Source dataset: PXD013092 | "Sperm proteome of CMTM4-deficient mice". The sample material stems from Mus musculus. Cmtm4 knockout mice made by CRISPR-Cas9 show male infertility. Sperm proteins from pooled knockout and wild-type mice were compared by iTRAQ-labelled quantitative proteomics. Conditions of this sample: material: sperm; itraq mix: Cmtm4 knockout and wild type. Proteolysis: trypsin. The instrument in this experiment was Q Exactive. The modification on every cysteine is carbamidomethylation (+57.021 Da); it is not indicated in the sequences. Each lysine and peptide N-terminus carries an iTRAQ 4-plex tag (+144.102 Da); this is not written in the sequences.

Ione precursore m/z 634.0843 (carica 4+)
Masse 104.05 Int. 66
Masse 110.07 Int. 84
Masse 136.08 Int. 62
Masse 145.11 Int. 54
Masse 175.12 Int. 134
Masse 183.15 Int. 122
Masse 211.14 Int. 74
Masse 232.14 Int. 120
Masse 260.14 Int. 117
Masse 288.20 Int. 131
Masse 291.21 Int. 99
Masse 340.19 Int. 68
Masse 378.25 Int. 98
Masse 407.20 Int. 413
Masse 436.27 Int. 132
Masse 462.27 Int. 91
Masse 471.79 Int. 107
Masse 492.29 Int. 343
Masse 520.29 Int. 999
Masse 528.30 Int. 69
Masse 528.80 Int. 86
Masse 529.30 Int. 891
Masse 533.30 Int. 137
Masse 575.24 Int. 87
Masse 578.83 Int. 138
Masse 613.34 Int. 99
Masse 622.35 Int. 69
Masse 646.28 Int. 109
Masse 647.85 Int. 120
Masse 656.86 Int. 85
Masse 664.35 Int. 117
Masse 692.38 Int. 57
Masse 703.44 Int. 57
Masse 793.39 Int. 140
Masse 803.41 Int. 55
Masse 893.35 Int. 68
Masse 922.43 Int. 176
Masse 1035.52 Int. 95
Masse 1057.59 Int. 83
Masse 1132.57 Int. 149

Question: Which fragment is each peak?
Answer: 175.12 = y1, 288.20 = y2, 462.27 = y4, 533.30 = y5, 664.35 = y6, 793.39 = y7, 922.43 = y8, 1035.52 = y9, 1132.57 = y10, 703.44 = b4, 436.27 = b6 2+, 471.79 = b7 2+, 1057.59 = b8, 529.30 = b8 2+, 578.83 = b9 2+, 622.35 = b10 2+, 520.29 = b8-H2O 2+, 613.34 = b10-H2O 2+, 656.86 = b11-H2O 2+, 692.38 = b12-H2O 2+, 183.15 = int. PL-CO, 211.14 = int. PL, 340.19 = int. PLE, 104.05 = Imm-M, 145.11 = intact tag

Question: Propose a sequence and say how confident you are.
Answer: KANTPAADVSSAPLEEMASSLR (almost certain)

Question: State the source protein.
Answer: Inactive serine protease 39 (Prss39, O70169), residues 311 to 332.

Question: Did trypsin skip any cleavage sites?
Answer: 1, namely after K1.

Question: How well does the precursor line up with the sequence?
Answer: Calc. m/z 634.0847, error -0.6 ppm.